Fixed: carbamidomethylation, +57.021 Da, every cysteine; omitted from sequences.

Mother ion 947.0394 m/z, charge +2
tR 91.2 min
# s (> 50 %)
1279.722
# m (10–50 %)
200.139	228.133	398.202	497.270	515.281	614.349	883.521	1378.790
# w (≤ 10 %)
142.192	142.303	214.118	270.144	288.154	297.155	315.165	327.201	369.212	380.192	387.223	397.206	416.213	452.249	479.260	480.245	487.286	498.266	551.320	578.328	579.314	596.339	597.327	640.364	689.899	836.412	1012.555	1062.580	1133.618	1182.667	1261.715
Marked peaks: 883.52 y9, 1012.56 y10 +E, 1182.67 y12 +GL, 1279.72 y13 +P, 640.36 y13²⁺, 1378.79 y14 +V, 689.90 y14²⁺, 228.13 b2 +NL, 315.17 b3 +S, 416.21 b4 +T, 515.28 b5 +V, 614.35 b6 +V, 1261.72 y13-H2O, 297.16 b3-H2O, 398.20 b4-H2O, 497.27 b5-H2O, 596.34 b6-H2O, 597.33 b6-NH3, 200.14 a2, 487.29 a5, 270.14 internal-STV-H2O, 288.15 internal-STV, 387.22 internal-STVV, 397.21 internal-PGLE
Proposed peptide: NLSTVVPGLEPGGIDLLAK 0.90
Modifications: none
Formula: C85H145N21O27
Precursor mass error: +1.3 ppm
Explained intensity: 79%
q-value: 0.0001
Taxon: Marchantia polymorpha
Neutral mass: 1892.064 Da
Residues the ladder does not order: N1-L2, G8-L9, P11-K19

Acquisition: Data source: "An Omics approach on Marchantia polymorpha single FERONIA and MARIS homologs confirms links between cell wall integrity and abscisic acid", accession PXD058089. Organism: Marchantia polymorpha. Recorded for this sample: run type: fraction series; material: thallus with rhizoids; pooled conditions: Tak-1, Tak-2, Mpfer-1, Mpmri-1; extract: strong cation exchange fractionation; fraction: SCX fraction 7. Proteins were cut into peptides with trypsin. The peptide ions were fragmented by HCD; the mass spectrometer was Q Exactive Plus.